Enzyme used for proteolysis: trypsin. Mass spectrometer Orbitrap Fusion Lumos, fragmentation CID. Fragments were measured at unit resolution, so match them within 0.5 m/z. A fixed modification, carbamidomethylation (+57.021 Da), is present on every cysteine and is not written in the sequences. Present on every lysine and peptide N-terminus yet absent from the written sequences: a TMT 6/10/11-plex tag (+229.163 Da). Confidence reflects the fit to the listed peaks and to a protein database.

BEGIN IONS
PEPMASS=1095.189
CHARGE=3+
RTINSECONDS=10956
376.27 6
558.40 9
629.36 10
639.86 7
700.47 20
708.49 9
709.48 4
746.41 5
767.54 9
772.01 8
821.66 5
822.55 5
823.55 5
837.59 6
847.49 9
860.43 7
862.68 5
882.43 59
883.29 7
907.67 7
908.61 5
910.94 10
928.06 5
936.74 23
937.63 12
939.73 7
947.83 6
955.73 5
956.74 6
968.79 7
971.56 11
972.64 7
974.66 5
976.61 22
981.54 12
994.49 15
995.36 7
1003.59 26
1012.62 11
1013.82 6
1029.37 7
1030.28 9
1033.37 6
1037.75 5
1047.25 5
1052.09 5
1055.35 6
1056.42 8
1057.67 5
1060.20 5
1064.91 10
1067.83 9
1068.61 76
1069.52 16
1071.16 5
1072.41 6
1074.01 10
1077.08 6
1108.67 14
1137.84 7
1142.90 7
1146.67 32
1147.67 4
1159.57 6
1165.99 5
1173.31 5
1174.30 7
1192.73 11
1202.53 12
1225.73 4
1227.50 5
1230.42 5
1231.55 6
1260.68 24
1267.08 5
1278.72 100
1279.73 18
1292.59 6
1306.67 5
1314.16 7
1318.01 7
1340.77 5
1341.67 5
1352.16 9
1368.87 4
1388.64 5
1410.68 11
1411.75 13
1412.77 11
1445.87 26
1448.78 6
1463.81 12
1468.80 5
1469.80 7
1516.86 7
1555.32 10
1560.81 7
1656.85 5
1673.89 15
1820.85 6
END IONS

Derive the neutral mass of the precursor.
The value is 3282.545 Da, the product of (m/z − 1.00728) and 3.

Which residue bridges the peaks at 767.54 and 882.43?
Spacing 114.89 -> aspartate (D), residue mass 115.03.

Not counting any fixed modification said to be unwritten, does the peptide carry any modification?
Yes - oxidation on M6 and oxidation on M15.

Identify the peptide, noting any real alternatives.
#1 EAQAAM(+15.99)EGLNGQDLM(+15.99)GQPISVDWCFVR	0.99

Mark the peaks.
- 558.40: b3
- 629.36: b4
- 639.86: y10(2+)
- 700.47: b5
- 767.54: y5
- 772.01: b13-18(2+)
- 837.59: b14(2+)
- 847.49: b6
- 862.68: y14(2+)
- 882.43: y6
- 883.29: y6+i
- 910.94: b15(2+) or y15-18(2+)
- 976.61: b7
- 981.54: y7
- 994.49: b17-18(2+)
- 1003.59: b17(2+) or y17-18(2+)
- 1012.62: y17(2+)
- 1052.09: b18(2+)
- 1068.61: y8
- 1108.67: b19(2+)
- 1146.67: b9
- 1147.67: b9+i
- 1192.73: b21-18(2+)
- 1260.68: b10
- 1278.72: y10
- 1279.73: y10+i
- 1292.59: y22(2+)
- 1352.16: b23(2+)
- 1445.87: b12
- 1463.81: y12
- 1555.32: b26(2+)
- 1560.81: b13
- 1656.85: b14-17
- 1673.89: b14